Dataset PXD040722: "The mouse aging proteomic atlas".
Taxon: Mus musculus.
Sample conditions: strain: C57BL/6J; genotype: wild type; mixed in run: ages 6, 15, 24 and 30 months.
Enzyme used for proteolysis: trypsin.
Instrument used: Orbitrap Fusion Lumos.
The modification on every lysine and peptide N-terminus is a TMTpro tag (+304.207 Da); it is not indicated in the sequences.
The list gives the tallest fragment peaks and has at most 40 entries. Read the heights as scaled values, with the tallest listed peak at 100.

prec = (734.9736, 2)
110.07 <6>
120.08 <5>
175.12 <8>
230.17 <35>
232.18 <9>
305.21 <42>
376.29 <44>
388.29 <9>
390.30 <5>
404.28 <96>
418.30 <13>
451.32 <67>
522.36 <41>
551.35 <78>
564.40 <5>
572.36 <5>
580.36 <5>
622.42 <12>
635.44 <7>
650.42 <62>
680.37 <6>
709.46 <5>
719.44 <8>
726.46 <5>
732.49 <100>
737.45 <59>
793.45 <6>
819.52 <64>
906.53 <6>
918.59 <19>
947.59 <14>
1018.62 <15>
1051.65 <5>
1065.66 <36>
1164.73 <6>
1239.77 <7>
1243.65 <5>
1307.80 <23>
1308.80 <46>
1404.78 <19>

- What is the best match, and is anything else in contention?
  VFVSPLAK
Match probability: 99%

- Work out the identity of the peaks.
  451.32 [y1], 522.36 [y2], 635.44 [y3], 732.49 [y4], 819.52 [y5], 918.59 [y6], 1065.66 [y7], 404.28 [b1], 551.35 [b2], 650.42 [b3], 737.45 [b4], 947.59 [b6], 1018.62 [b7], 719.44 [b4-H2O], 376.29 [a1], 622.42 [a3], 709.46 [a4], 726.46 [precursor-NH3++], 120.08 [immonium F], 305.21 [tag ion]

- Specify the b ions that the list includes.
  b1, b2, b3, b4, b6 and b7.